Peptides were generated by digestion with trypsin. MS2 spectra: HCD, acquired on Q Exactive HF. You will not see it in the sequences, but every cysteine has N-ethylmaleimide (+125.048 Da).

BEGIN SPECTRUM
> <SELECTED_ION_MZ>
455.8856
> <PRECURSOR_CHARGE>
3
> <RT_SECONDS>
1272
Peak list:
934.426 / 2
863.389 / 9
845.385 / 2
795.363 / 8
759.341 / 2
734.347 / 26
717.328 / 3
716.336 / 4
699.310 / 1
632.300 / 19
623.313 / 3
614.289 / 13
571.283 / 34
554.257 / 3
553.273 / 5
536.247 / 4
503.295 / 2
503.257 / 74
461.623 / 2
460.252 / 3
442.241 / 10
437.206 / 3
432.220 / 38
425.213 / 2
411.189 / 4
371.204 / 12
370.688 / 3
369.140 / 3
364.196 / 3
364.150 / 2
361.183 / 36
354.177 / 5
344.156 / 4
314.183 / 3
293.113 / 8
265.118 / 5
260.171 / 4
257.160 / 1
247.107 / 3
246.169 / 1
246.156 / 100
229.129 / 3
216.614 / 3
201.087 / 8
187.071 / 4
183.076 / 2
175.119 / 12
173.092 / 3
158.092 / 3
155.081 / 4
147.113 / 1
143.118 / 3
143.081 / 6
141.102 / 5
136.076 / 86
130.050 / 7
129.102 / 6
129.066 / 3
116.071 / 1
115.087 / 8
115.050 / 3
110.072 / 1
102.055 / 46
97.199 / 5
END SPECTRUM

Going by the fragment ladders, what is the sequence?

Precursor (3+) at m/z 455.8856: neutral mass 1364.635 Da.

y series | from C-terminus | start H2O + H+ (19.018):
y1 175.119: +156.101 = R
y2 246.156: +71.037 = A
y3 361.183: +115.027 = D
y4 432.220: +71.037 = A
y5 503.257: +71.037 = A
y6 632.300: +129.043 = E
y7 795.363: +163.063 = Y
What remains between the final y ion and the whole peptide (MH+)? 570.28 = residues not identified by this step

b series, N-terminal end first, starting from the mass of a proton (1.007):
b(n) 371.204: +370.197 = residues not identified by this step
b(n) 442.241: +71.037 = A
b(n) 571.283: +129.042 = E
b(n) 734.347: +163.064 = Y
b(n) 863.389: +129.042 = E
b(n) 934.426: +71.037 = A

The steps fix <gap 370.197>AEYEAADAR, where a mass stands for residues that they leave open.

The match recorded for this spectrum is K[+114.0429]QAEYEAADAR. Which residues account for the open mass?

- K[+114.0429]Q: calculated 370.196, observed 370.197
The peptide's calculated mass is 1364.632 Da.

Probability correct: 0.99
Fragment assignments:
102.055: imm(E)
115.087: internal AA-CO
136.076: imm(Y)
143.081: internal AA
158.092: y1-NH3
173.092: internal AE-CO
175.119: y1
183.076: internal AE-H2O
187.071: internal AD
201.087: internal AE
216.614: y4^2
229.129: y2-NH3
246.156: y2
265.118: internal EY-CO
293.113: internal EY
344.156: y3-NH3
354.177: b2-NH3
361.183: y3
364.150: internal AEY
371.204: b2
425.213: b3-NH3
432.220: y4
442.241: b3
503.257: y5
553.273: b4-H2O
554.257: b4-NH3
571.283: b4
614.289: y6-H2O
632.300: y6
716.336: b5-H2O
734.347: b5
795.363: y7
845.385: b6-H2O
863.389: b6
934.426: b7